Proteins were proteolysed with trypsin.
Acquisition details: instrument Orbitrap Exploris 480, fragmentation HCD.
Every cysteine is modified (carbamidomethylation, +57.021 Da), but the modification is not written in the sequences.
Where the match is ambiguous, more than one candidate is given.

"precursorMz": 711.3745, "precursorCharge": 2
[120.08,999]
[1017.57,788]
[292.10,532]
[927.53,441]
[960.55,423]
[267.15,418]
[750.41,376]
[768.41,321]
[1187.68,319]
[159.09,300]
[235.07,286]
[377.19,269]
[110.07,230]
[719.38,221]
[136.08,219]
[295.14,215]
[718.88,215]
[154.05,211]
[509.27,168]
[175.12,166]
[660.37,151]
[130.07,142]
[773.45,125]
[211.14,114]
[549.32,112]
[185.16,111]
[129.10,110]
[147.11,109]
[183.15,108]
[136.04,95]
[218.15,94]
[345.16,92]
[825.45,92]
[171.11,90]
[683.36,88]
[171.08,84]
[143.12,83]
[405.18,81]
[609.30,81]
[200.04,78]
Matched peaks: y1 +K at 147.11; y2 +A at 218.15; y4 +YQ at 509.27; y7 +GAI at 750.41; y9 +PI at 960.55; y10 +G at 1017.57; y12 +GL at 1187.68; b2 +SM[+15.9949] at 235.07; b3 +G at 292.10; b4 +L at 405.18; y1-H2O at 129.10; b2-CH4SO at 171.08; a4 at 377.19; immonium Y at 136.08
Rank 1: SM[+15.9949]GLGPIGAIYQAK, very strong
Modified residues: oxidation on M2; Molecular formula: C63H104N16O19S; Theoretical neutral mass: 1420.7384 Da; Explained intensity: 42%; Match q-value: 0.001; Cleavage: one end was not made by the enzyme